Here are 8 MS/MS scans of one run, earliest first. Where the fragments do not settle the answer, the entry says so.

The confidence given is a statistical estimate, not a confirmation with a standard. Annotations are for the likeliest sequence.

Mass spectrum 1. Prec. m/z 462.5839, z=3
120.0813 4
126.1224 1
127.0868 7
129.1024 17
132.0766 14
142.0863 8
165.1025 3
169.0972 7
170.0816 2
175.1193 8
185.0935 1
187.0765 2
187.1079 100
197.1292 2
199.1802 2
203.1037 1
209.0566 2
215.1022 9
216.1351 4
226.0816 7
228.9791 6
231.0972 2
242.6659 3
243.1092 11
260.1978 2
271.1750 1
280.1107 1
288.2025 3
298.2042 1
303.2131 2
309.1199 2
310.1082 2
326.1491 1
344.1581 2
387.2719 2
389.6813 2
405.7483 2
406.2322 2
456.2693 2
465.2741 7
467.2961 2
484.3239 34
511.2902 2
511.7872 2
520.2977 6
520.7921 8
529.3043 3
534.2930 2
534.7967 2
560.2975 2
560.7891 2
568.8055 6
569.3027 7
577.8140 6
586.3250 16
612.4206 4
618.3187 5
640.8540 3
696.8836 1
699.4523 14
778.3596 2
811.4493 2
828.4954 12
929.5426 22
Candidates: no reliable match

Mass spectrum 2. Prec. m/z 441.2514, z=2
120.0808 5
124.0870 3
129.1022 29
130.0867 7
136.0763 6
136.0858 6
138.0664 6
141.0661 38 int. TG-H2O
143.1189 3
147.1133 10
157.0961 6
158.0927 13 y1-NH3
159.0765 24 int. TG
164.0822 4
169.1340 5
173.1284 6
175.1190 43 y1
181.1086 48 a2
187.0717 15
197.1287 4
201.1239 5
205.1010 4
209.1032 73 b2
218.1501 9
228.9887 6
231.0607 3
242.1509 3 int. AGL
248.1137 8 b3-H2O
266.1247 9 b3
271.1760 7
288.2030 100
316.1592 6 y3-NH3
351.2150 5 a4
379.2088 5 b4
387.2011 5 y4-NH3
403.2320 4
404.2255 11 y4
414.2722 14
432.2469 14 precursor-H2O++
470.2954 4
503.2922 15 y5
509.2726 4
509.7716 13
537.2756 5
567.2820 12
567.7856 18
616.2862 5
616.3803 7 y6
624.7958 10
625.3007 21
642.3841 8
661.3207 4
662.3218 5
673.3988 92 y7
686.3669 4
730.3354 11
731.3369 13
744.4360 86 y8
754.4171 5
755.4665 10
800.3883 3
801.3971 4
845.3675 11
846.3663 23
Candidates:
#1 HAGLVATGR (0.99)
Modified residues: none
Error: +0.4 ppm
Backbone bonds with an ion: 6 of 8
Order not fixed by the main ion series: A6-G8

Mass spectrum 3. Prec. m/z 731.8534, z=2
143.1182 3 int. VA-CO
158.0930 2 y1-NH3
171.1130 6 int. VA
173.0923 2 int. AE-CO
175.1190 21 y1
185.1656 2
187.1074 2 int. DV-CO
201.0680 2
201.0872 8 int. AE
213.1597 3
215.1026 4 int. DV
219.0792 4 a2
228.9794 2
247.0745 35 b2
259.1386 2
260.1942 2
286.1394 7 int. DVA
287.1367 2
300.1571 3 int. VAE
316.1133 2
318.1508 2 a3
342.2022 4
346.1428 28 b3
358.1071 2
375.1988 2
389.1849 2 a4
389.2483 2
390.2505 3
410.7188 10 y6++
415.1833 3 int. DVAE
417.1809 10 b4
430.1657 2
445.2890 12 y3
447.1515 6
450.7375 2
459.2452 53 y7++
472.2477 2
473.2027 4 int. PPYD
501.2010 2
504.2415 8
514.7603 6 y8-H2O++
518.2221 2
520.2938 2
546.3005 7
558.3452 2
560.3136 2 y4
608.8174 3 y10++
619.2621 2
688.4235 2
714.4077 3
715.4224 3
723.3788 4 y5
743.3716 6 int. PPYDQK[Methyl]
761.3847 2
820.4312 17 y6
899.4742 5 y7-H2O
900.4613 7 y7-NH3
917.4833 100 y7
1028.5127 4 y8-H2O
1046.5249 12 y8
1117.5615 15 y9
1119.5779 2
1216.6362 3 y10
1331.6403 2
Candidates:
#1 MDVAEPPYDQK[Methyl]R (0.85)
Modified residues: methylation on K11
Error: +0.0 ppm
Backbone bonds with an ion: 9 of 11
Order not fixed by the main ion series: M1-D2, Q10-K11

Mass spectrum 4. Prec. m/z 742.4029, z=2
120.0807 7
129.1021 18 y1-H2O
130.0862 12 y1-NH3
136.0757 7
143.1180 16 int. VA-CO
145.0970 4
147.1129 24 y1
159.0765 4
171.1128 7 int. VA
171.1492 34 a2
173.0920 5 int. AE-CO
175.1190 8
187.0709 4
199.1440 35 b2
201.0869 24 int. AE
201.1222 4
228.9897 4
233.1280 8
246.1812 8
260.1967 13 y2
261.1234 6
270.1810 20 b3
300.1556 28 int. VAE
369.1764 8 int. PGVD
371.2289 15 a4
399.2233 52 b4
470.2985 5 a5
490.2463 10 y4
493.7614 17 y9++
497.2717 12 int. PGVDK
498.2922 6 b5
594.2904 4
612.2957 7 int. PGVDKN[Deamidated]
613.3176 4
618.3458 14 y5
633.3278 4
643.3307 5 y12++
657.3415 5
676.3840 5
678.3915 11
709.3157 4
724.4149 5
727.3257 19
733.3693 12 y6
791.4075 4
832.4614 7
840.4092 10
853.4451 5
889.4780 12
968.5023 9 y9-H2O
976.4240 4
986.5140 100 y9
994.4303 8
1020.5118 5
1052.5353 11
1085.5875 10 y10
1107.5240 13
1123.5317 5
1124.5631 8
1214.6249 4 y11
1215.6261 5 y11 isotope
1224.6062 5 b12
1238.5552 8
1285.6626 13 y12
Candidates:
#1 VVAEVPGVDKN[Deamidated]DIK (0.95)
Modified residues: deamidation on N11
Error: -1.2 ppm
Backbone bonds with an ion: 9 of 13
Order not fixed by the main ion series: P6-V8, N11-D12

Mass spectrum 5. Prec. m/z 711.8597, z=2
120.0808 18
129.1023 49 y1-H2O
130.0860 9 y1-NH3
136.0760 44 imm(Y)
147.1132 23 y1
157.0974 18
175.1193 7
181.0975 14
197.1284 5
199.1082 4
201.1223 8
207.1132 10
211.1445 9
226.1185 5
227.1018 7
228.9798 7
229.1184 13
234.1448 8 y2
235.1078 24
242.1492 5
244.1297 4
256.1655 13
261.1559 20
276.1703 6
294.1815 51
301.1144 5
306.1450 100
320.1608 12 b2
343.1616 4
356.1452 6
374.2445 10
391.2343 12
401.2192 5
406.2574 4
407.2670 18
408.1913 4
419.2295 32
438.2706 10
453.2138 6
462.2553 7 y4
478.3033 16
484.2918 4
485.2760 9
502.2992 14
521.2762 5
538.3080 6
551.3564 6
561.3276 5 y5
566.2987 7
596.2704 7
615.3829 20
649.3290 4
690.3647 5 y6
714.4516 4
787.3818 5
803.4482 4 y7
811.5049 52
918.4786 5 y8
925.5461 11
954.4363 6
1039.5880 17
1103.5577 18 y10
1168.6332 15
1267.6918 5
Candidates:
#1 YK[Formyl]GQDLEVDISK (0.75)

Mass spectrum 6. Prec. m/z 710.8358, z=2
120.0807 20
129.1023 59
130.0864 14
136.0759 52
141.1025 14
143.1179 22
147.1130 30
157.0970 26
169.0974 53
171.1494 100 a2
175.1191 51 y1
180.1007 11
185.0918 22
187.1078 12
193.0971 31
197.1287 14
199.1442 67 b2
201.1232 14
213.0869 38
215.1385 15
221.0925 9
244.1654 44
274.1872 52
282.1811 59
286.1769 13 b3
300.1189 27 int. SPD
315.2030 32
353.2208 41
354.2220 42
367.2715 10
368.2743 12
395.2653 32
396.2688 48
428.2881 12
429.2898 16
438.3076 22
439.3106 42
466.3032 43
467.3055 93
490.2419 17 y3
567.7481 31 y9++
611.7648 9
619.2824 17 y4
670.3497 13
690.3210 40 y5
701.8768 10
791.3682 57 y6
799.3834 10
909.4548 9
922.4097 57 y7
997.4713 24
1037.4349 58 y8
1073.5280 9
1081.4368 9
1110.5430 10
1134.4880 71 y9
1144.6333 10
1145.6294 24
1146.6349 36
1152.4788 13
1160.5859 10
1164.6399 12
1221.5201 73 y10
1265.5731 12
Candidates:
#1 VVSPDMTAEWER picked at isotope +1 (0.99)
Modified residues: none
Backbone bonds with an ion: 9 of 11
Order not fixed by the main ion series: W10-E11

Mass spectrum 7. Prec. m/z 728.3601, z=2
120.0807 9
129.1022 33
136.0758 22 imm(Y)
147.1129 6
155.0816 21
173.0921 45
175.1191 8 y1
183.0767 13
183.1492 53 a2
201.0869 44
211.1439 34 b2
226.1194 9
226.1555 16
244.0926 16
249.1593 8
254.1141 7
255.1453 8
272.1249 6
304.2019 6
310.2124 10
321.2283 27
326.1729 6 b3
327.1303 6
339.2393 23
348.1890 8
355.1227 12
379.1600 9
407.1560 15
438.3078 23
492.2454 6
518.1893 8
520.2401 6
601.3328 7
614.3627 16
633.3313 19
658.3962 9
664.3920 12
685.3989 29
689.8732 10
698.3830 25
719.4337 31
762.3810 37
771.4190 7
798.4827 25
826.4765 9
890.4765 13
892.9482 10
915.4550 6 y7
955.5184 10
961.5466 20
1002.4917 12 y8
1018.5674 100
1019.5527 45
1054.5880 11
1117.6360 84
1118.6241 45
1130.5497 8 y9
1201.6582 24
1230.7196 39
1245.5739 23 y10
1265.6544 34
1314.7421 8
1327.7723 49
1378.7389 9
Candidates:
#1 PIDQSTIEYYAR (0.70)

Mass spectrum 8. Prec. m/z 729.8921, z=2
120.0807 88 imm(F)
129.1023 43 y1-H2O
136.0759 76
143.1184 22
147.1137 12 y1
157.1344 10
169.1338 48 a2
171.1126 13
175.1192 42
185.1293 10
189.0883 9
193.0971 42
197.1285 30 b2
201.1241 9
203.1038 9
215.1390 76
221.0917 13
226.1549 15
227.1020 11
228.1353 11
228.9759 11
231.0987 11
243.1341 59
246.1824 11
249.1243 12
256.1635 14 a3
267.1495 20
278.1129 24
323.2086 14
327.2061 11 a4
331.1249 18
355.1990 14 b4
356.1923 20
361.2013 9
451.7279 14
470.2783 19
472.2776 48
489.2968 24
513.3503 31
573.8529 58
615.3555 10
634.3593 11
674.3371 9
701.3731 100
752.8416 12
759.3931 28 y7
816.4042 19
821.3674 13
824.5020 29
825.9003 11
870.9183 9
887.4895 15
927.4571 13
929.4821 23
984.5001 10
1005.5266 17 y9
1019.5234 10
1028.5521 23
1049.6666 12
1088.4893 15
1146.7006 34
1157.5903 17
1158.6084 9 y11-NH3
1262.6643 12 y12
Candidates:
#1 PVSAVFVPDSIAEK (0.30)

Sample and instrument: The sample: organism: Metallosphaera javensis; material: whole cells; treatment: none (host monoculture). Enzyme used for proteolysis: trypsin. Acquisition details: instrument Orbitrap Exploris 480, fragmentation HCD.